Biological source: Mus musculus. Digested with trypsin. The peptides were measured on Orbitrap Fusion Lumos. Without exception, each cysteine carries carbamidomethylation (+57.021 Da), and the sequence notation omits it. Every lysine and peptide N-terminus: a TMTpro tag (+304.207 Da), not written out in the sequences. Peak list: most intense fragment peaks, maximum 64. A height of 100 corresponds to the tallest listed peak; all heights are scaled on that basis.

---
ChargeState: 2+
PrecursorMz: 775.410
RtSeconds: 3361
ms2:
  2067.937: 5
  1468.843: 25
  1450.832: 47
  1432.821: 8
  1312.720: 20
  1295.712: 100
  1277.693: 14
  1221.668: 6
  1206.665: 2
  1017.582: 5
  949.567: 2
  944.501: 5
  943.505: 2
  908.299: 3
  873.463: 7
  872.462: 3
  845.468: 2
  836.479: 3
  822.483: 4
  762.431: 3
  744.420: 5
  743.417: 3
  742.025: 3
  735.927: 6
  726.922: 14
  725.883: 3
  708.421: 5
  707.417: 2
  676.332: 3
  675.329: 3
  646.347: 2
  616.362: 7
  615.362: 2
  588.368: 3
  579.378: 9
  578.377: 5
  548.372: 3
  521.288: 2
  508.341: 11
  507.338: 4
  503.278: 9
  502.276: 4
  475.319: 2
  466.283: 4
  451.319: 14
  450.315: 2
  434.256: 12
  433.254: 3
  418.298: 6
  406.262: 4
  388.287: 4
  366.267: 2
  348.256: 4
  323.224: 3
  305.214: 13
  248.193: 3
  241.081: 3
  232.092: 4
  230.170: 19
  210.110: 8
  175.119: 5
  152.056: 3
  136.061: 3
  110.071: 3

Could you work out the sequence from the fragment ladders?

Precursor m/z 775.410 at 2+ works out to 1548.805 Da neutral mass.

Beginning at water plus a proton (19.018), read the y ions from the C-terminus:
y1 451.319: +432.301 = K(+304.21)
y2 508.341: +57.022 = G
y3 579.378: +71.037 = A
y4 708.421: +129.043 = E
y5 836.479: +128.058 = Q
y6 949.567: +113.088 = L/I
MH+ minus the last y ion: 600.25 = a gap, not read here

Partial sequence: [600.25]LQEAGK. L stands for leucine or isoleucine, which have the same mass.

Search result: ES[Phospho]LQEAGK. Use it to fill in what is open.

[TMTpro]-ES[Phospho] weighs 600.248, for the gap of 600.25.
Total: 1548.805 Da calculated, 1548.805 Da from the precursor.

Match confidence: 0.99
Ions assigned: y1+ (451.319) | y2+ (508.341) | y3+ (579.378) | y4+ (708.421) | y5+ (836.479) | y6+ (949.567) | b1+ (434.256) | y6-H2O++ (466.283) | b2-H3PO4+ (503.278) | b3-H3PO4+ (616.362) | b4-H3PO4+ (744.420) | b5-H3PO4+ (873.463) | b6-H3PO4+ (944.501) | a1+ (406.262) | tag ion (305.214)